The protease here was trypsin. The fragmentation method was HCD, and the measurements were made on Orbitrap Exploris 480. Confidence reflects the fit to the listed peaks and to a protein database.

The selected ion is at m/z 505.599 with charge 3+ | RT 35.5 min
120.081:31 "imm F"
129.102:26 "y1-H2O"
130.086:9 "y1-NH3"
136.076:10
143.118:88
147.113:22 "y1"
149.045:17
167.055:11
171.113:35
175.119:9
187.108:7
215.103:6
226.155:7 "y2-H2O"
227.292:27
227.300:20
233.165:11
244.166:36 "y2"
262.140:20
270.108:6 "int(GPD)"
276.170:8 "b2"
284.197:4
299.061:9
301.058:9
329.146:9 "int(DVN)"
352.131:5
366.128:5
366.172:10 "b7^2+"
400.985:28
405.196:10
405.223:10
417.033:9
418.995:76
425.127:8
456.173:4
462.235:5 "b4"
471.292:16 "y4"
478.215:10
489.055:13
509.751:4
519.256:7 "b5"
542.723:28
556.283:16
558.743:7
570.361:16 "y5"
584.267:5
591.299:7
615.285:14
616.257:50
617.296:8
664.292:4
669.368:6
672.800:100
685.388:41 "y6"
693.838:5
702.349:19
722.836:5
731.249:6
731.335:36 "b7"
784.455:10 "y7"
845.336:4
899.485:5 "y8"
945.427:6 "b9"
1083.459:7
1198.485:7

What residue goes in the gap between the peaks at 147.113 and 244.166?
The separation is 97.053, consistent with proline (P) at residue mass 97.053.

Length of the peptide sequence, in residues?
Number of residues: 14.

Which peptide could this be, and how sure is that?
FKGEGPDVDVNLPK [firm]

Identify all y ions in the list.
y1, y2, y4, y5, y6, y7 and y8.

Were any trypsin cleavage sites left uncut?
1 left uncut: after K2.

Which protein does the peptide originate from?
Neuroblast differentiation-associated protein AHNAK (AHNAK, Q09666), residues 2779 to 2792.

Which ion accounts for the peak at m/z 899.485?
m/z 899.485 is identified as y8, representing the last 8 residues (DVDVNLPK), charge 1+.